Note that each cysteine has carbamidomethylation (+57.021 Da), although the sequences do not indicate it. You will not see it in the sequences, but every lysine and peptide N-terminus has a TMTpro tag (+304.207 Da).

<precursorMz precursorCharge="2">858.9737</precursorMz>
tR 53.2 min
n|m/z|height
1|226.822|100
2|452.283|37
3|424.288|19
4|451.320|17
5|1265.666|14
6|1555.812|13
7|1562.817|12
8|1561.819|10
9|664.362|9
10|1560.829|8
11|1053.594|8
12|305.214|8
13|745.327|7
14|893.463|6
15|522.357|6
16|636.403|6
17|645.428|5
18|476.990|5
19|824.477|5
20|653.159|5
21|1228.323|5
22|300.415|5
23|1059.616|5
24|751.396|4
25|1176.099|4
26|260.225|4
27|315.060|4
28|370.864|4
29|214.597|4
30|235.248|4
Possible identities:
1. FPDSAATSNAK (confidence 99%)
Modifications: only the fixed ones; Formula: C63[13C]14H123N15[15N]4O24; Mass error: -0.6 ppm; Protein match: Histidine kinase domain-containing protein (Bd3491, Q6MHP9); Organism: Bdellovibrio bacteriovorus; Neutral mass: 1715.933 Da
Interpreted peaks: 451.320 [y1], 522.357 [y2], 636.403 [y3], 824.477 [y5], 1053.594 [y8], 1265.666 [y10], 452.283 [b1], 664.362 [b3], 751.396 [b4], 893.463 [b6], 424.288 [a1], 305.214 [cleaved tag]

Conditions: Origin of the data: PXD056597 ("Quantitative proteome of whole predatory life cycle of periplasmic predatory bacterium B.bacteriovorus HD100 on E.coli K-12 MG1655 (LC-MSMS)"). The sample was prepared from Bdellovibrio bacteriovorus HD100. The protease used was trypsin. Data acquired on Orbitrap Fusion Lumos.